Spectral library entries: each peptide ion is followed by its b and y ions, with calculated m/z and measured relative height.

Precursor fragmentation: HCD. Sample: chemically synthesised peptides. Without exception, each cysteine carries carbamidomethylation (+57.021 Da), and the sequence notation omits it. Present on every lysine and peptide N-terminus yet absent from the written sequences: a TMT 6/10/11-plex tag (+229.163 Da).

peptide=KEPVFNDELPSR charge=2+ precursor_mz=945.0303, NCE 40
175.119	36	y1
262.151	4	y2
359.204	41	y3
472.288	65	y4
587.428	52	b1
601.330	100	y5
644.869	74	b7(2+)
709.390	34	b8(2+)
716.357	6	y6
716.471	50	b2
765.932	5	b9(2+)
813.523	7	b3
830.400	8	y7
857.974	2	b11(2+)
912.592	13	b4
977.469	12	y8
1059.660	8	b5
1076.537	2	y9
1173.590	67	y10
1288.730	35	b7
1302.632	15	y11
1417.773	12	b8
1530.857	4	b9

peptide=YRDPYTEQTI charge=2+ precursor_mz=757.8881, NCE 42
132.102	50	y1
233.150	52	y2
361.208	2	y3
393.234	32	b1
462.742	34	b5(2+)
513.266	32	b6(2+)
549.335	45	b2
577.788	82	b7(2+)
641.817	43	b8(2+)
664.362	100	b3
692.341	7	b9(2+)
761.414	5	b4
851.415	5	y7
924.478	14	b5
1025.525	9	b6
1154.568	30	b7
1282.627	5	b8

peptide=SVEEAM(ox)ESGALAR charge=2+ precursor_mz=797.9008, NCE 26
175.119	91	y1
246.156	9	y2
317.202	64	b1
359.240	9	y3
416.271	55	b2
487.299	9	y5
545.313	82	b3
574.331	100	y6
674.356	73	b4
703.373	18	y7
745.393	36	b5
850.409	18	y8
892.428	18	b6
921.446	55	y9
1021.471	64	b7
1050.488	45	y10
1108.503	18	b8
1179.531	36	y11
1236.562	27	b10
1278.599	27	y12
1349.646	18	b11
1420.683	36	b12

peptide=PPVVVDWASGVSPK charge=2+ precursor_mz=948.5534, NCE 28
327.223	5	b1
376.276	21	y1
473.328	100	y2
523.344	15	b3
560.361	47	y3
622.413	25	b4
659.429	3	y4
716.450	13	y5
721.481	20	b5
803.482	15	y6
836.508	61	b6
874.520	12	y7
1022.587	7	b7
1060.599	33	y8
1093.624	8	b8
1175.626	8	y9
1180.656	4	b9
1237.678	4	b10
1274.694	7	y10
1336.746	12	b11
1423.778	9	b12
1569.884	4	y13

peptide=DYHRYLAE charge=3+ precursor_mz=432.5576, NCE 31
148.060	58	y1
219.098	15	y2
323.163	4	b3(2+)
345.197	53	b1
394.706	6	y6(2+)
401.214	100	b4(2+)
482.746	70	b5(2+)
508.260	14	b2
539.288	83	b6(2+)
574.806	44	b7(2+)
645.319	7	b3
651.346	16	y5
788.405	6	y6

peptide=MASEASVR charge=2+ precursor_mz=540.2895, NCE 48
175.119	100	y1
274.187	12	y2
361.211	43	b1
432.257	68	y4
519.280	33	b3
561.299	3	y5
648.322	78	b4
719.360	48	b5
806.392	12	b6

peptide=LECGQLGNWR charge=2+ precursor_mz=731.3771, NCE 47
175.119	100	y1
343.254	67	b1
361.198	25	y2
472.297	59	b2
475.241	5	y3
532.263	13	y4
560.254	2	y9(2+)
632.328	24	b3
645.347	7	y5
689.349	25	b4
773.405	2	y6
817.408	31	b5
830.427	6	y7
930.492	4	b6
987.513	4	b7
990.457	8	y8
1101.556	3	b8
1119.500	4	y9

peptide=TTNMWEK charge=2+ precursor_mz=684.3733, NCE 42
331.218	58	b1
376.276	100	y1
432.266	32	b2
505.318	54	y2
546.308	92	b3
677.349	50	b4
691.398	36	y3
822.438	15	y4
863.428	14	b5
936.481	6	y5
992.471	11	b6
1037.529	6	y6

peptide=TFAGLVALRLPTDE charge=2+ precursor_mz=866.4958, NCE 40
148.060	6	y1
263.087	8	y2
331.218	92	b1
364.135	9	y3
461.188	48	y4
478.286	54	b2
549.323	40	b3
574.272	12	y5
579.863	57	b9(2+)
606.345	65	b4
636.406	7	b10(2+)
684.932	2	b11(2+)
719.429	100	b5
730.373	8	y6
735.456	7	b12(2+)
792.969	56	b13(2+)
818.497	60	b6
843.457	5	y7
889.534	51	b7
914.494	13	y8
1002.619	17	b8
1013.563	11	y9
1126.647	5	y10
1158.720	3	b9
1183.668	18	y11
1254.705	25	y12
1401.774	19	y13

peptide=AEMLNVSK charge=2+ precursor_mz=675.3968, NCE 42
301.207	46	b1
376.276	40	y1
430.250	100	b2
463.308	55	y2
561.290	68	b3
562.376	18	y3
674.374	37	b4
676.419	27	y4
788.417	59	b5
789.503	7	y5
887.486	16	b6
920.544	8	y6
974.518	6	b7
1049.586	6	y7